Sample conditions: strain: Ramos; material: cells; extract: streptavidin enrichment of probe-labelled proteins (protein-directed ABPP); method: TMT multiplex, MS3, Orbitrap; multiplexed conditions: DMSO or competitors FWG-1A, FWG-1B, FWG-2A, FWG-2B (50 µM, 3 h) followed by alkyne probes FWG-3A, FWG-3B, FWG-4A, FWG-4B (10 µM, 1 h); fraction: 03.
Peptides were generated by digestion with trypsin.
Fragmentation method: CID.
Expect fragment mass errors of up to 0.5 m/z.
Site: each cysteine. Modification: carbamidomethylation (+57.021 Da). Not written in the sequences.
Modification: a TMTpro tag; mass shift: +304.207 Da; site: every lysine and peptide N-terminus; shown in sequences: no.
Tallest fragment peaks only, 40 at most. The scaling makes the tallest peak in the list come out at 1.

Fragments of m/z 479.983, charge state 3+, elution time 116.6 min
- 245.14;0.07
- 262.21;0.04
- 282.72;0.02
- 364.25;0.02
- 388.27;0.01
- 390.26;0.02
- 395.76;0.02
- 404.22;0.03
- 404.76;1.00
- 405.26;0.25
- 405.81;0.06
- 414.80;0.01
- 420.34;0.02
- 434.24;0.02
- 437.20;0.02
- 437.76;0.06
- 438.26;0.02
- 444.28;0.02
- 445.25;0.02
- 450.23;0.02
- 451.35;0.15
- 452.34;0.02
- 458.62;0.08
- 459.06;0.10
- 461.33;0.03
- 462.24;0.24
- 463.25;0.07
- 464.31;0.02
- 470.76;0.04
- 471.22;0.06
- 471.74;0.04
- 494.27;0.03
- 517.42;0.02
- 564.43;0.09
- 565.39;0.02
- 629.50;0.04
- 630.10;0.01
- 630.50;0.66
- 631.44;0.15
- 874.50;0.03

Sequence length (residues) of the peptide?
7 residues long.

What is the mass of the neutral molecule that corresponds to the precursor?
1436.927 Da = 3 × (m/z − 1.00728).

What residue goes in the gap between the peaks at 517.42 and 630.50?
Here the gap is 113.08, a match for leucine or isoleucine (L/I) with its residue mass of 113.08.

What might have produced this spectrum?
* LVLPM(+15.99)IK (prob. 98%)

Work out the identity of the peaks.
282.72 [y2++] | 404.76 [y4++] | 437.76 [b5++] | 451.35 [y1] | 452.34 [y1 M+1] | 461.33 [y5++] | 494.27 [b6++] | 517.42 [b2] | 564.43 [y2] | 565.39 [y2 M+1] | 630.50 [b3] | 631.44 [b3 M+1] | 874.50 [b5]

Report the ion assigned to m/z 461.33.
m/z 461.33 = y5++; the last 5 residues (LPMIK), charge 2+.

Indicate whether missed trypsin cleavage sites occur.
No.